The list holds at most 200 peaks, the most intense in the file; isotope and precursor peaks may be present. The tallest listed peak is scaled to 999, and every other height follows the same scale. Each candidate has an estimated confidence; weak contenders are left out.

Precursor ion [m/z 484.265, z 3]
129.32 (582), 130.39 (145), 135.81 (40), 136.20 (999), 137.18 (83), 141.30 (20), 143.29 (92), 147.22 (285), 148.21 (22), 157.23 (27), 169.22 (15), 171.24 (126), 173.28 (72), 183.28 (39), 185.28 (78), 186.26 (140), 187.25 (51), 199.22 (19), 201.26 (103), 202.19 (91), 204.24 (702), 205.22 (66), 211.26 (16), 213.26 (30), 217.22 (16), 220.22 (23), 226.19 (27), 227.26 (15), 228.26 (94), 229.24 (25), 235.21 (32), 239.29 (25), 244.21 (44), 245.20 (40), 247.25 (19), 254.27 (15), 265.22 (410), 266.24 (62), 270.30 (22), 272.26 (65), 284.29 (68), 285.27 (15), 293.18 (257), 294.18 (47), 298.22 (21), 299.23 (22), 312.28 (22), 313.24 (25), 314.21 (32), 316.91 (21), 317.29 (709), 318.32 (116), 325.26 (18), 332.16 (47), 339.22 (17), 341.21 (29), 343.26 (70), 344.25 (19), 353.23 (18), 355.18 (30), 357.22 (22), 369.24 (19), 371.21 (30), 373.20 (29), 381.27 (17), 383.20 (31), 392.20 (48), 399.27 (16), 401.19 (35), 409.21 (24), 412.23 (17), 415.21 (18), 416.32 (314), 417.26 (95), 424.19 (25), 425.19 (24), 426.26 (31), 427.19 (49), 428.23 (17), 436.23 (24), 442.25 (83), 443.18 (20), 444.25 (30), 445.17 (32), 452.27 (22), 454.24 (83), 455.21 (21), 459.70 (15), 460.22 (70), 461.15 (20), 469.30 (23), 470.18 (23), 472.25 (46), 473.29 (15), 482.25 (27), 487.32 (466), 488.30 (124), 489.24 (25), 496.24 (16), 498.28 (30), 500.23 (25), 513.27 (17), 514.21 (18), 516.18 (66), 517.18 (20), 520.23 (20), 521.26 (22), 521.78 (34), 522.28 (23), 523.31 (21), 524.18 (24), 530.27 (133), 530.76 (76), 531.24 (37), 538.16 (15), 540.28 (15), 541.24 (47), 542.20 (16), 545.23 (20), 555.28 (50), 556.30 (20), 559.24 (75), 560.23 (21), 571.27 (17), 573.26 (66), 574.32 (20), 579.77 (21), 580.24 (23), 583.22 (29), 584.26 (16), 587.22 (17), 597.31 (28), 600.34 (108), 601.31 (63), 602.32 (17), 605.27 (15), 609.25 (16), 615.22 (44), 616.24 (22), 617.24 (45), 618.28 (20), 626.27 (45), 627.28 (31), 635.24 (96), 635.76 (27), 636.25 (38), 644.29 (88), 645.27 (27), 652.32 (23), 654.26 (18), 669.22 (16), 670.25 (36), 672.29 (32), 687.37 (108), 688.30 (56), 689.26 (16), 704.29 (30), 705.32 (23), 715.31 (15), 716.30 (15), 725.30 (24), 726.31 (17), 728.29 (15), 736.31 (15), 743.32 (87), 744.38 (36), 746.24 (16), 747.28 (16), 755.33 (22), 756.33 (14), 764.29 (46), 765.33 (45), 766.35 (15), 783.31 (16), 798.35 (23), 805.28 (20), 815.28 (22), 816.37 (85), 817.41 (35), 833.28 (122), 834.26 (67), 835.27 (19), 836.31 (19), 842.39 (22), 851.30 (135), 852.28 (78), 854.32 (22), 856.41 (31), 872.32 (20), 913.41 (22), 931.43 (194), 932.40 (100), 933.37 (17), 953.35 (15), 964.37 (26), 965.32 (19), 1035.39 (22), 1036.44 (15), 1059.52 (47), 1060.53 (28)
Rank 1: YEVKDESLAVLGK (99%)
Chemical formula: C65H107N15O22; Calculated mass: 1449.7715 Da; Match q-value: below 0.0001
Peaks accounted for:
136.20: Y immonium
317.29: y3
204.24: y2
487.32: y5
265.22: a2
416.32: y4
147.22: y1
293.18: b2
931.43: y9
186.26: y2-H2O
851.30: b7
530.27: y10^2
488.30: y5 isotope
833.28: b7-H2O
687.37: y7
600.34: y6
932.40: y9 isotope
635.24: b5
417.26: y4 isotope
816.37: y8
852.28: b7 isotope
834.26: b7-H2O isotope
688.30: y7 isotope
392.20: b3
1059.52: y10
764.29: b6
817.41: y8 isotope
1060.53: y10 isotope
964.37: b8
520.23: b4
965.32: b8 isotope

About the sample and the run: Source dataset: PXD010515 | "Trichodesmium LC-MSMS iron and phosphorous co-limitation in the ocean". Species: Trichodesmium erythraeum IMS101. Digest: trypsin. The mass spectrometer was Orbitrap Fusion. Fragment masses are of low resolution, good to about 0.5 m/z.